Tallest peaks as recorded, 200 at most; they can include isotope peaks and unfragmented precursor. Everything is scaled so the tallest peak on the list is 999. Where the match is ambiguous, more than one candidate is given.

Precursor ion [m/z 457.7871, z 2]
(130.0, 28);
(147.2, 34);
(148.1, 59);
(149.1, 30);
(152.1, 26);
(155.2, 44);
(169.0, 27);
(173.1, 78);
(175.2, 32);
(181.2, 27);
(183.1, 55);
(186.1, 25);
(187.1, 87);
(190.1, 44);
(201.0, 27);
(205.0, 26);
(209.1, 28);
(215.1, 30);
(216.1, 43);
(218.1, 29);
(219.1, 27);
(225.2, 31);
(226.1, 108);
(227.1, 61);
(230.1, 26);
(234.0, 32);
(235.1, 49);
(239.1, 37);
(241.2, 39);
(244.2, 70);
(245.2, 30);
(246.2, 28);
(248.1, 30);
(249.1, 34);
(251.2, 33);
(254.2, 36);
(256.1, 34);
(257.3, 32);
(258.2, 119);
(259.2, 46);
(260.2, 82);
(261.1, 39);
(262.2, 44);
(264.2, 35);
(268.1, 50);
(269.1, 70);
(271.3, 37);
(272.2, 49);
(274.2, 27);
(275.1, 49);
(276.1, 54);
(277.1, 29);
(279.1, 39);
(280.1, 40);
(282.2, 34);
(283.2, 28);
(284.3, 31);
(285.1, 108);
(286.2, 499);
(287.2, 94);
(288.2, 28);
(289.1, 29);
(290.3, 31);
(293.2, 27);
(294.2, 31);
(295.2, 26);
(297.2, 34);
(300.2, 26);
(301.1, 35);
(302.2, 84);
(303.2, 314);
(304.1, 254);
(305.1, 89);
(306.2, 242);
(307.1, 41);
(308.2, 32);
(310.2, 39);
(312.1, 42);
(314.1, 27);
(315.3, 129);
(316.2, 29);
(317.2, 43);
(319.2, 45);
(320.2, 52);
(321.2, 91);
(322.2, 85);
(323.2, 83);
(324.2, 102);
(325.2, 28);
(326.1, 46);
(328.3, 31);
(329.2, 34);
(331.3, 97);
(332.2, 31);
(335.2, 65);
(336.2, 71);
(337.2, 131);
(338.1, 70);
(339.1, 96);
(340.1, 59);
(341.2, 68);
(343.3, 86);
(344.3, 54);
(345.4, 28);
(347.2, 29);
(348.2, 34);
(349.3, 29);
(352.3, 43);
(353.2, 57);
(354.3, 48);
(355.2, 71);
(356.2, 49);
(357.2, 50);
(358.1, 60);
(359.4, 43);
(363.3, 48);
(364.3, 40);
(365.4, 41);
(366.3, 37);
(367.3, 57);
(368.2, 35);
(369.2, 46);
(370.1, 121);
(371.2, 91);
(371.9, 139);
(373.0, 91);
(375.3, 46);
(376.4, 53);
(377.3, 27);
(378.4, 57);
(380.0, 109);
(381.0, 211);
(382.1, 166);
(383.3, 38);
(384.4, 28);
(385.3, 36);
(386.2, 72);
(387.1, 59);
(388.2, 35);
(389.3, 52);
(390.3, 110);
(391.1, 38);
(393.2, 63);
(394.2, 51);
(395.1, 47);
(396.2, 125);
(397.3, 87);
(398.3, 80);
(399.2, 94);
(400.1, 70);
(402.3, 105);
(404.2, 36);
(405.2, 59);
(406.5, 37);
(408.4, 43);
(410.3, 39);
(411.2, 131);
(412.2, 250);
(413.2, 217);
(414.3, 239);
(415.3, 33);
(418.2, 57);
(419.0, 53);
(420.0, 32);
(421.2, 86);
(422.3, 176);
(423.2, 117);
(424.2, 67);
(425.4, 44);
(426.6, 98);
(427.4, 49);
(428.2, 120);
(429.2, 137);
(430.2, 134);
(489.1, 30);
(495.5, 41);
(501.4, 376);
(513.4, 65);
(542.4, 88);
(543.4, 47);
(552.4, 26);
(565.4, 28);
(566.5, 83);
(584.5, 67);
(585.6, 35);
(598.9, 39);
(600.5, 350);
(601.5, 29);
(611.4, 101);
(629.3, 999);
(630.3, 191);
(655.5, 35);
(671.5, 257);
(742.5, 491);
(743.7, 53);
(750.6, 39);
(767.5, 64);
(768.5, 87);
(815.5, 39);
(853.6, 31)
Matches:
#1 ATAAVVAAIK [99%]
Modifications: none | Monoisotopic mass: 913.5597 Da | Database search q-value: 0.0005 | Neutral mass: 913.560 Da
Interpreted peaks: y1 147.2, b2-H2O 155.2, b2 173.1, b3-H2O 226.1, b3 244.2, y2 260.2, b4-H2O 297.2, b4 315.3, y3 331.3, y8^2+ 371.9, b5-H2O 396.2, y4 402.3, b5 414.3, b5 isotope 415.3, y5 501.4, b6 513.4, y6 600.5, y6 isotope 601.5, b8 655.5, y7 671.5, y8 742.5, y8 isotope 743.7, b9-H2O 750.6, b9 768.5

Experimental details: The digestion used trypsin. The mass spectrometer used for acquisition was LTQ Orbitrap XL ETD. Low-resolution MS/MS; allow 0.5 m/z on fragment masses.